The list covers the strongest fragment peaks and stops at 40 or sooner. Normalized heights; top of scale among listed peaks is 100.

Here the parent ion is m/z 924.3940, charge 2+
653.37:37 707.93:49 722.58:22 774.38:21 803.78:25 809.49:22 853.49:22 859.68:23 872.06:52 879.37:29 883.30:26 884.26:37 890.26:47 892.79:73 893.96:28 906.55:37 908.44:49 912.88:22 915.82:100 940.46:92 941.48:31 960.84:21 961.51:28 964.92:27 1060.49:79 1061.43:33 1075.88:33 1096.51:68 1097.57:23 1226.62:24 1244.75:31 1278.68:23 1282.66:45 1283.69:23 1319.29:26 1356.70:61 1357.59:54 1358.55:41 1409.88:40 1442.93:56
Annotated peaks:
653.37 → y5
809.49 → b8
853.49 → y7
908.44 → b9
915.82 → precursor-H2O++
940.46 → y8
941.48 → y8 iso1
1096.51 → y10
1097.57 → y10 iso1
1278.68 → b13-H2O
1282.66 → y12
1283.69 → y12 iso1
Possible peptides: {"SMEFAGEGVSSLTM[+15.9949]DDR": "90%"}
Modifications: oxidation on M14; Elemental formula: C74H118N20O31S2; Precursor mass error: +1.1 ppm; Bond coverage: 6 of 16; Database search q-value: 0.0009; From protein: 3-isopropylmalate dehydratase large subunit (leuC, A0AAC9QY92); Position in protein: 195-211; Taxon: Eubacterium limosum; Measured neutral mass: 1846.773 Da; Residues whose order the peaks leave open: S1-A5, G6-E7, S11-L12, T13-R17

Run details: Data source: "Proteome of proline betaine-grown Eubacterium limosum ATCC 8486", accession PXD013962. The sample was sourced from Eubacterium limosum. The sample: strain: ATCC 8486; material: cells; medium: defined medium with 50 mM proline betaine; treatment: growth substrate proline betaine. Protease used: trypsin. Acquisition instrument: Orbitrap Fusion. Fragment tolerance: 0.5 m/z.